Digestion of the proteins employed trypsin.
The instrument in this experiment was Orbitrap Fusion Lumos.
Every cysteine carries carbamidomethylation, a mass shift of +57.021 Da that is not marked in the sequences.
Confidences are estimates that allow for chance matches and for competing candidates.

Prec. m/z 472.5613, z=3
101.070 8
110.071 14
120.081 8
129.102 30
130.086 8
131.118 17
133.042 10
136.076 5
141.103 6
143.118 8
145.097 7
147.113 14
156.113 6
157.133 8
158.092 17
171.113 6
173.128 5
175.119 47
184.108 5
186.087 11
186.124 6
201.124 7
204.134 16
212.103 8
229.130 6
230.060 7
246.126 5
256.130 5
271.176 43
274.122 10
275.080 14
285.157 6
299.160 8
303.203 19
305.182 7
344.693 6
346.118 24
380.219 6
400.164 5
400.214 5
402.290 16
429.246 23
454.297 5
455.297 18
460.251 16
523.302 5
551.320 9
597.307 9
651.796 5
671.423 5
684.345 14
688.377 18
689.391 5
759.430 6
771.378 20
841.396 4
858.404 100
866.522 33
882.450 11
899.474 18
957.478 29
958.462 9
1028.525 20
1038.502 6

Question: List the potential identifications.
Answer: {"ICNAVSSSHGLDR": "99%"}

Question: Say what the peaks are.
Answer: 110.071: immonium H, 133.042: immonium C(cam), 158.092: y1-NH3, 175.119: y1, 246.126: a2, 274.122: b2, 285.157: int. NAV, 299.160: y5^2, 346.118: int. CNA, 460.251: y4, 597.307: y5, 651.796: y12^2, 684.345: y6, 771.378: y7, 858.404: y8, 957.478: y9, 1028.525: y10

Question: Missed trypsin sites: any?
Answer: Zero.

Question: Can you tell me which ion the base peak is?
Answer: m/z 858.404 is assigned as y8, that is, the last 8 residues (SSSHGLDR), charge 1+.

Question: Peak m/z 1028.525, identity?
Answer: The ion at m/z 1028.525 is y10, corresponding to the last 10 residues (AVSSSHGLDR), charge 1+.